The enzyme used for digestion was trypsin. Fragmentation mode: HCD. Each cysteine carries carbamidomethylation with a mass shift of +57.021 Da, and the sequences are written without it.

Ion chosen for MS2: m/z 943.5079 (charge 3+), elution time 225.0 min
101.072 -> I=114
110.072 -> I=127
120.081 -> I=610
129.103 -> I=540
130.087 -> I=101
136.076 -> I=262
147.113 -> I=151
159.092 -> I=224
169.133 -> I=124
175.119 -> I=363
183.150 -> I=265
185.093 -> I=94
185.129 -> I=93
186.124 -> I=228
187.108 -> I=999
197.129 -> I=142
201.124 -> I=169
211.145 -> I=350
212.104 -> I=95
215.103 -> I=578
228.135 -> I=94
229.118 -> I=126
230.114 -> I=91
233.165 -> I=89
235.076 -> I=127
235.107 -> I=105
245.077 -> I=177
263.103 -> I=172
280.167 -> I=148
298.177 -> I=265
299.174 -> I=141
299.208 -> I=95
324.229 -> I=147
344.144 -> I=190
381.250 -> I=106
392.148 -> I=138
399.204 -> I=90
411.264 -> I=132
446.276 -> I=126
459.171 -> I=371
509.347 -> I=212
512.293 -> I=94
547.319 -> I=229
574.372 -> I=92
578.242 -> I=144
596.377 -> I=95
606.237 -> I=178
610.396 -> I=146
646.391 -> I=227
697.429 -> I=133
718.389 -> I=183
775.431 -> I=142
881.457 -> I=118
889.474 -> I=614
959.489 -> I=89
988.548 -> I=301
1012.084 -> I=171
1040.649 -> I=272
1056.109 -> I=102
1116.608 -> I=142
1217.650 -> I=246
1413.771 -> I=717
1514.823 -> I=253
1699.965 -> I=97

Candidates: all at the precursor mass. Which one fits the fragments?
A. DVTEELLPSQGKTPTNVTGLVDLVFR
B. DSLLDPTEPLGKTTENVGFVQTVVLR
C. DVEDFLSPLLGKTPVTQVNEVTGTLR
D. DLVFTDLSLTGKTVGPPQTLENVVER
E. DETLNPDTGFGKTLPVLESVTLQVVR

C; DVEDFLSPLLGKTPVTQVNEVTGTLR. Matched fragment ions of the b and y series: 2 for A, 1 for B, 17 for C, 2 for D and 2 for E.

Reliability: confident, 99%
Fragment assignments: Q immonium at 101.072, F immonium at 120.081, internal-PV-CO at 169.133, y1 at 175.119, internal-PL-CO at 183.150, internal-SP at 185.093, y3-H2O 2+ at 186.124, a2 at 187.108, internal-PV at 197.129, internal-LS at 201.124, internal-PL at 211.145, internal-TQ-H2O at 212.104, b2 at 215.103, internal-QV at 228.135, internal-VE at 229.118, internal-TQ at 230.114, internal-DF-CO at 235.107, internal-ED at 245.077, internal-DF at 263.103, internal-LSP-H2O at 280.167, internal-LSP at 298.177, internal-LGK at 299.208, internal-PLL at 324.229, b3 at 344.144, internal-PLLG at 381.250, internal-EDF at 392.148, internal-LSPL at 411.264, y4 at 446.276, b4 at 459.171, internal-PLLGK at 509.347, y5 at 547.319, b5 at 606.237, internal-PLLGKT at 610.396, y6 at 646.391, y7 at 775.431, y8 at 889.474, y9 at 988.548, y19 2+ at 1012.084, y10 at 1116.608, y11 at 1217.650, y13 at 1413.771, y14 at 1514.823, y16 at 1699.965